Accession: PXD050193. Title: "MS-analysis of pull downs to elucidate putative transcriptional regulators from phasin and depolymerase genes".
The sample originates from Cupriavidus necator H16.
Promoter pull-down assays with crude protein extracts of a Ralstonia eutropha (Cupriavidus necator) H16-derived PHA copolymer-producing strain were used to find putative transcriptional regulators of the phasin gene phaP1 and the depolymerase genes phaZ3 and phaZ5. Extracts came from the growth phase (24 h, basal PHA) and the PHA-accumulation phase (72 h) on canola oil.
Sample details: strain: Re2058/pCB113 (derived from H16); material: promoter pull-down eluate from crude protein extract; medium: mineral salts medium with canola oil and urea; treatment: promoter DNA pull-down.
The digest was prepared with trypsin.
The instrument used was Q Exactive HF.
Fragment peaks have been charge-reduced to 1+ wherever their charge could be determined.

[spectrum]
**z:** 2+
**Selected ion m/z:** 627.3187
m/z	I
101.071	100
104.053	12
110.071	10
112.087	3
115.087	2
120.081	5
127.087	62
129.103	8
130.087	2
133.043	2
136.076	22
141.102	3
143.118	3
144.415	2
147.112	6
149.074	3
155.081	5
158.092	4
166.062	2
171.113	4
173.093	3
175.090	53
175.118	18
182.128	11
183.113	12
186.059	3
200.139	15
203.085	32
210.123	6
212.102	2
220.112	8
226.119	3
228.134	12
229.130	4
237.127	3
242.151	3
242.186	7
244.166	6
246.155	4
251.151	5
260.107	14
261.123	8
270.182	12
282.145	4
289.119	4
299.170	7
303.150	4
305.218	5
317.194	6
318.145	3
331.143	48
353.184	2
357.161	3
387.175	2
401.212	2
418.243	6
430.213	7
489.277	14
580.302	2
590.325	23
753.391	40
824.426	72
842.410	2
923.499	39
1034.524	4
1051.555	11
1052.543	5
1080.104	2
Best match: AMQVAYTATAAR, 0.99
Calculated monoisotopic mass: 1252.6234 Da
Error: -0.4 ppm
Share of listed intensity explained: 72%
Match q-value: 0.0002
Precursor neutral mass: 1252.623 Da
Order not fixed by the main ion series: A1-M2
What each peak is:
ion	m/z
y1	175.118
y2	246.155
y3	317.194
y4	418.243
y5	489.277
y6	590.325
y7	753.391
y8	824.426
y9	923.499
y10	1051.555
b2	203.085
b3	331.143
b4	430.213
y1-NH3	158.092
y2-NH3	229.130
y4-NH3	401.212
y10-NH3	1034.524
a2	175.090
a3	303.150
internal VA-CO	143.118
internal TA-H2O	155.081
internal VA	171.113
internal TA	173.093
internal QV-CO	200.139
internal QV	228.134
internal MQ	260.107
internal QVA	299.170
immonium Q	101.071
immonium M	104.053
immonium R-NH3	112.087
immonium Y	136.076